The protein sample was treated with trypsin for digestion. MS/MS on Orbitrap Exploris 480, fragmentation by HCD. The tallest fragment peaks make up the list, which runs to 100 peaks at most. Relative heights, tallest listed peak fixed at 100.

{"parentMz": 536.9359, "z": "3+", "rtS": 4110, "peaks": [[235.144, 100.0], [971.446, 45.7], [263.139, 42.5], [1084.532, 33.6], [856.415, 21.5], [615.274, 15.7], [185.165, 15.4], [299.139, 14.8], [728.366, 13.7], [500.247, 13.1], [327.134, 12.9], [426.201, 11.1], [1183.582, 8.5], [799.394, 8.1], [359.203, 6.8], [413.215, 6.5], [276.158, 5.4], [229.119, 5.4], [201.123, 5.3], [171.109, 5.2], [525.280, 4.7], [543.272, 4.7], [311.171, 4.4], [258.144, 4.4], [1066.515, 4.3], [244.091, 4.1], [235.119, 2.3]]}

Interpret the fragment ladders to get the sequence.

Neutral precursor mass: 1607.786 Da, from m/z 536.9359 at charge 3+.

y series, C-terminal end first, starting from the mass of water plus a proton (19.018):
y2 276.158: +257.140 = maybe E + K, or R + T; order not shown
y3 413.215: +137.057 = H
y4 500.247: +87.032 = S
y5 615.274: +115.027 = D
y6 728.366: +113.092 = L/I
y7 799.394: +71.028 = A
y8 856.415: +57.021 = G
y9 971.446: +115.031 = D
y10 1084.532: +113.086 = L/I
y11 1183.582: +99.050 = V
Remaining mass between the last y ion and MH+: 425.21 = a gap, left open

In the b series, reading runs from the N-terminus and begins at a proton (1.007):
b2 263.139: +262.132 = maybe V + Y; order not shown
b3 426.201: +163.062 = Y
b4 525.280: +99.079 = V

Sequence with mass gaps: [262.132 Da]YVLDGALDSH[257.140 Da]. L is written for L/I.

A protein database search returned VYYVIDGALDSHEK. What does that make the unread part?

VY weighs 262.132, for the gap of 262.132.
EK weighs 257.138, for the gap of 257.140.
The peptide's calculated mass is 1607.783 Da.

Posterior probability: 99%
Fragment annotation:
int. ID-CO 201.123
int. ID 229.119
a2 235.144
int. DGA 244.091
y2-H2O 258.144
b2 263.139
y2 276.158
y5-H2O++ 299.139
int. YY 327.134
y3 413.215
b3 426.201
y4 500.247
b4 525.280
y5 615.274
y6 728.366
y7 799.394
y8 856.415
y9 971.446
y10-H2O 1066.515
y10 1084.532
y11 1183.582